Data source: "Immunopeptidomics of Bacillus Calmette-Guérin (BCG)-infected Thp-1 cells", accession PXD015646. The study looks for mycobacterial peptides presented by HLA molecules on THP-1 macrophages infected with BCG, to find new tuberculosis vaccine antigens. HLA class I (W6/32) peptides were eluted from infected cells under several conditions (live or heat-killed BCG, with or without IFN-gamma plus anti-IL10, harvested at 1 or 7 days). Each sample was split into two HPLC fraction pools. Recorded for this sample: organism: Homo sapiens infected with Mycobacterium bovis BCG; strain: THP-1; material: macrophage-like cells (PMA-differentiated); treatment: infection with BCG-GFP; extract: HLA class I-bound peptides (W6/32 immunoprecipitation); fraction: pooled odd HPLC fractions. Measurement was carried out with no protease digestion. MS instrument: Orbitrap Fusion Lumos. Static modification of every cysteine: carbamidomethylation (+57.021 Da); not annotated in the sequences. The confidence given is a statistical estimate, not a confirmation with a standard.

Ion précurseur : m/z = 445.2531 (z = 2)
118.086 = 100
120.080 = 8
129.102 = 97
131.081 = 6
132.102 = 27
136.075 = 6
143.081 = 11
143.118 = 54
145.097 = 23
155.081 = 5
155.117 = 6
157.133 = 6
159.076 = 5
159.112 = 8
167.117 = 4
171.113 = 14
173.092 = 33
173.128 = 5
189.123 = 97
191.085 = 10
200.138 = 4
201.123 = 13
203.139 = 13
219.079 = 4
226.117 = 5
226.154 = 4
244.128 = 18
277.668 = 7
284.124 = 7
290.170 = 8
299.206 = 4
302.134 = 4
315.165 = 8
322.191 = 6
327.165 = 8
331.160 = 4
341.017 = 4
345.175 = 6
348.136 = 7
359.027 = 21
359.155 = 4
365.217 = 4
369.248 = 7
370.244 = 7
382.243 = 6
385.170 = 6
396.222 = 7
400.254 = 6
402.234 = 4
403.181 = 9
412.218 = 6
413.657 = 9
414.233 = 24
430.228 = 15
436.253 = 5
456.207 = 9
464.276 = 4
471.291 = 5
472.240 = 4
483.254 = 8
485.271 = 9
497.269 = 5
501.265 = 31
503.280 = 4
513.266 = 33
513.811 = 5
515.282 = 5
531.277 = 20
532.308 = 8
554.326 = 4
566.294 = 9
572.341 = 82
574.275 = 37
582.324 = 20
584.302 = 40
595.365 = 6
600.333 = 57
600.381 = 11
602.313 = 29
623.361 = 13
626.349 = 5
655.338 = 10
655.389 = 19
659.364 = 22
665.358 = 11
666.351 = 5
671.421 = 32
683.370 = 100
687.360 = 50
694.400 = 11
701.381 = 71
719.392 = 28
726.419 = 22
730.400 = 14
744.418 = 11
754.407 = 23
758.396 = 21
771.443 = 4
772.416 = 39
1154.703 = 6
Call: GLKDSVTAV
Match confidence: very strong, 99%
Formula: C38H68N10O14; Theoretical neutral mass: 888.4916 Da; Error: +0.0 ppm; Bonds covered: 7 of 8; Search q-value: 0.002; Measured neutral mass: 888.492 Da
Peak assignments: y1+ 118.086 | a2+ 143.118 | b2+ 171.113 | y2+ 189.123 | int. DSV-H2O 284.124 | y3+ 290.170 | b3+ 299.206 | int. DSV 302.134 | int. KDS 331.160 | b4-H2O+ 396.222 | int. DSVT 403.181 | b4+ 414.233 | int. KDSV 430.228 | b5-H2O+ 483.254 | b5+ 501.265 | a6+ 572.341 | b6-H2O+ 582.324 | b6+ 600.333 | b7-H2O+ 683.370 | b7+ 701.381 | y7+ 719.392 | a8+ 744.418 | b8-H2O+ 754.407 | b8+ 772.416